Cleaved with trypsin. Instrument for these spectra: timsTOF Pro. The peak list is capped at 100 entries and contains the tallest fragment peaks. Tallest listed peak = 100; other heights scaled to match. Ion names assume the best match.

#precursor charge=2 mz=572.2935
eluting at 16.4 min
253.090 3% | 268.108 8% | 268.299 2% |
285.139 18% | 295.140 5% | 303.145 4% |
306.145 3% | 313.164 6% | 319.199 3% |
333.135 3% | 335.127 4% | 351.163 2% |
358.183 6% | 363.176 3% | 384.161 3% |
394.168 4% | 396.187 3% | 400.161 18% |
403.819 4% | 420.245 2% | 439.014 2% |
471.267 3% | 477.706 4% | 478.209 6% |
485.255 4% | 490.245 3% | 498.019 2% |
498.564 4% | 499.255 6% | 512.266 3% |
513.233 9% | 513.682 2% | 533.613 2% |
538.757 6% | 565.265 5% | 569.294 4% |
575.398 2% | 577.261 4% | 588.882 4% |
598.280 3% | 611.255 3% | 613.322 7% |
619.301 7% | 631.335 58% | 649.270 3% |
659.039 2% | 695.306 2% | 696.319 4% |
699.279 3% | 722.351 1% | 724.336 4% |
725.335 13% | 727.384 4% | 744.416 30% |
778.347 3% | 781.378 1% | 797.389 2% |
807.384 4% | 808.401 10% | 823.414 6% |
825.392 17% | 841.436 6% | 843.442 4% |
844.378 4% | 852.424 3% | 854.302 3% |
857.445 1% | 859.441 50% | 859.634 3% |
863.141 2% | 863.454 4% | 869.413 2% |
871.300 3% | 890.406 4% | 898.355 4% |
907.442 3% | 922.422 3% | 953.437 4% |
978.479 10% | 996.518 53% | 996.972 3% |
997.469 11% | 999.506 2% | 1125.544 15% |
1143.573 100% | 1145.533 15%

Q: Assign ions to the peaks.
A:
m/z 319.199: y3 +TAK
m/z 420.245: y4 +T
m/z 631.335: y6 +PN
m/z 744.416: y7 +I
m/z 859.441: y8 +D
m/z 996.518: y9 +H
m/z 285.139: b2 +FH
m/z 400.161: b3 +D
m/z 724.336: b6 +IPN
m/z 825.392: b7 +T
m/z 997.469: b9 +TA
m/z 613.322: y6-H2O
m/z 727.384: y7-NH3
m/z 841.436: y8-H2O
m/z 807.384: b7-H2O
m/z 490.245: b9-H2O^2+
m/z 797.389: a7
m/z 1143.573: prec

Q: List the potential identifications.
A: FHDIPNTTAK (high)

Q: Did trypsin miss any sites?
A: None.

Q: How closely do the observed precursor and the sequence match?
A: The calculated value is m/z 572.2933, and the resulting error is +0.4 ppm.

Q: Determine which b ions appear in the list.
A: b2, b3, b6, b7 and b9.

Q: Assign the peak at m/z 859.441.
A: Ion: y8. m/z: 859.441. Corresponds to the last 8 residues (DIPNTTAK), charge 1+.